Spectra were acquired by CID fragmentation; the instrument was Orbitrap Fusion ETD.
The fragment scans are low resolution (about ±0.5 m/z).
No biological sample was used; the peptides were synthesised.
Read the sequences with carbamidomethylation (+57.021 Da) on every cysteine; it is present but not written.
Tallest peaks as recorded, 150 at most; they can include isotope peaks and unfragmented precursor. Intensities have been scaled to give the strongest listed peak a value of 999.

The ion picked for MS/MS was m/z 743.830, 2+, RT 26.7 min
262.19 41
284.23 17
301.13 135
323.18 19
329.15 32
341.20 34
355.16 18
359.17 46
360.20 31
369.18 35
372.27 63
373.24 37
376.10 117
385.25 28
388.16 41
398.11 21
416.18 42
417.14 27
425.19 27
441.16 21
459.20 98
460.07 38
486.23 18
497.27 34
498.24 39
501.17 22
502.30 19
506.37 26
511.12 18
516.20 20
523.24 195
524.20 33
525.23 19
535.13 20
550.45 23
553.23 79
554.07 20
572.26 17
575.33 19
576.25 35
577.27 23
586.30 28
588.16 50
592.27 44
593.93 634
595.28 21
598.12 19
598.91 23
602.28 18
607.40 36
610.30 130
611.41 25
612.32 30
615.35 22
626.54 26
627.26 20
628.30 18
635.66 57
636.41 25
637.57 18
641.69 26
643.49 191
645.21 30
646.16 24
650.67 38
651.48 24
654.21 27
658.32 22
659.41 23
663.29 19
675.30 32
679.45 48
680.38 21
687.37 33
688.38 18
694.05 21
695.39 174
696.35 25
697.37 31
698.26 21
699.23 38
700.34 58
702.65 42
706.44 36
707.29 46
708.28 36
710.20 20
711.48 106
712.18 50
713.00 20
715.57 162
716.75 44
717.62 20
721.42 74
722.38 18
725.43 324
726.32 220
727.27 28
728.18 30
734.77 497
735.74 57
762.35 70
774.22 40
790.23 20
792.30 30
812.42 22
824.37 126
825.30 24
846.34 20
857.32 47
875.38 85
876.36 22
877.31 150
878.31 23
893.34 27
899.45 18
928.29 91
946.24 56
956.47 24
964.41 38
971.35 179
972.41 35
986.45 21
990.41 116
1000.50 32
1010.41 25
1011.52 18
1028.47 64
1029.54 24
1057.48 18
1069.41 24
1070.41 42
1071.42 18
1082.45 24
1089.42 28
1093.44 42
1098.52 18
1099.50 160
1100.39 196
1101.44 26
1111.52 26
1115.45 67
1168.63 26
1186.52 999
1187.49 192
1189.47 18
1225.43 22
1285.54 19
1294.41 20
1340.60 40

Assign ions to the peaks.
{"376.10": "y3", "523.24": "y4", "695.39": "y6", "824.37": "y7", "971.35": "y8", "1100.39": "y9", "516.20": "b5", "792.30": "b7", "893.34": "b8", "964.41": "b9", "1225.43": "b11", "576.25": "y5-18", "369.18": "b4-18", "498.24": "b5-18", "645.21": "b6-18", "774.22": "b7-18", "875.38": "b8-18", "1093.44": "b10-18", "734.77": "p-18^2", "524.20": "y4+i", "696.35": "y6+i", "825.30": "y7+i", "876.36": "b8-18+i", "972.41": "y8+i", "1101.44": "y9+i"}

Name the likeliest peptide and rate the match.
EGSLEM[+15.9949]ETAFNSR
Estimated confidence: 0.99
Other candidates: none in contention

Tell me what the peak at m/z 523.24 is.
mz=523.24; ion=y4; description=the last 4 residues (FNSR), charge 1+

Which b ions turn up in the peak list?
b5, b7, b8, b9 and b11.

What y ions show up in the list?
y3, y4, y6, y7, y8 and y9.